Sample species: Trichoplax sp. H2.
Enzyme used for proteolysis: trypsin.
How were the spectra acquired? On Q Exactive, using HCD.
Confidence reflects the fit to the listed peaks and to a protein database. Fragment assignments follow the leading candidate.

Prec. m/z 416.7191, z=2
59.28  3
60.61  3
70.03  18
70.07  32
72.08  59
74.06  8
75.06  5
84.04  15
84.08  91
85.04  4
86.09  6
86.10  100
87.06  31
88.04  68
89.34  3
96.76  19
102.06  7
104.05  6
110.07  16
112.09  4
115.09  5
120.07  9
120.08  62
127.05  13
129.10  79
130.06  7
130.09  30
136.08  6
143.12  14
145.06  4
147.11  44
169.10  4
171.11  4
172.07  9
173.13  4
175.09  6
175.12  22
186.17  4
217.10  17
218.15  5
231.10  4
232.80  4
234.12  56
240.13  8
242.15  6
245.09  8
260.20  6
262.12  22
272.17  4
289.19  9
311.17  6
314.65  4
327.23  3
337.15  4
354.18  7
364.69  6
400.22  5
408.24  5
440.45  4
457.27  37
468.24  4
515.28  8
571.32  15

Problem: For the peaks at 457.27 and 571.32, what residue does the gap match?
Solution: That is a gap of 114.05, so it matches asparagine (N) (residue mass 114.04).

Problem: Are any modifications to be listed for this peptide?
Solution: No modification to report.

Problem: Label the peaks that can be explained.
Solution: 147.11 y1 +K, 218.15 y2 +A, 289.19 y3 +A, 457.27 y5 +PA, 571.32 y6 +N, 262.12 b2 +NF, 129.10 y1-H2O, 130.09 y1-NH3, 245.09 b2-NH3, 87.06 a1, 234.12 a2, 240.13 internal PAA, 311.17 internal PAAA, 354.18 internal NPAA, 70.07 immonium P, 84.08 immonium K-NH3, 120.08 immonium F

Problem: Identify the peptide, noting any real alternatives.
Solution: NFNPAAAK, 0.98

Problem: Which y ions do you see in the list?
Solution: y1, y2, y3, y5 and y6.

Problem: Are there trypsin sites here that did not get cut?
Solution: Missed sites: 0.

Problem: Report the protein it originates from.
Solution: Succinyl-CoA:3-ketoacid-coenzyme A transferase (TRIADDRAFT_64132, B3S3N3, Trichoplax adhaerens), residues 177 to 184.

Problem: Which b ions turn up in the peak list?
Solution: b2.